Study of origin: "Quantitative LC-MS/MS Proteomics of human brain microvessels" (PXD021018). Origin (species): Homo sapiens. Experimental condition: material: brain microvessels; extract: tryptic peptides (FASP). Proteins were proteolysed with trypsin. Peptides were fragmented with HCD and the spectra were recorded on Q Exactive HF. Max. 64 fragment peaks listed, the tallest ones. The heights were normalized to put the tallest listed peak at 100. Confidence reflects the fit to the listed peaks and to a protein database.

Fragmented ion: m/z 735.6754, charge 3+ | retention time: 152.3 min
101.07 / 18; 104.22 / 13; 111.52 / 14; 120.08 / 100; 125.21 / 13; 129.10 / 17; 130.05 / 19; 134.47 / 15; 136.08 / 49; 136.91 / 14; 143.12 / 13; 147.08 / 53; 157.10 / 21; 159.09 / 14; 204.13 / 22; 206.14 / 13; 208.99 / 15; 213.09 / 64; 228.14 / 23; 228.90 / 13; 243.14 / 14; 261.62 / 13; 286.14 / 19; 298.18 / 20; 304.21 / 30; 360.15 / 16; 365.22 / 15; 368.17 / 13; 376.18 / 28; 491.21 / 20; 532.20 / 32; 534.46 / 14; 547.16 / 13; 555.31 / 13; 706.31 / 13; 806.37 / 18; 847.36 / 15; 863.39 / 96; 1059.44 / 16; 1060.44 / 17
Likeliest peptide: GDLNQDGFPDIAVGAPFDGDGK
Reliability: 90%
Formula: C96H141N25O35
Error: +1.0 ppm
Explained intensity: 49%
Bonds covered: 9 of 21
Neutral mass: 2204.004 Da
Stretches of unproven order: G1-L3, N4-F8, P9-D10, I11-V13, P16-F17, G19-D20, G21-K22
Peaks accounted for: 120.08 (F immonium), 863.39 (y9), 532.20 (int PFDGD), 376.18 (y4), 228.14 (int AVG), 204.13 (y2), 491.21 (y5), 286.14 (b3), 806.37 (y8), 101.07 (Q immonium), 1060.44 (b10 13C), 129.10 (y1-H2O), 360.15 (int FPD), 1059.44 (b10), 847.36 (b8), 368.17 (y7++)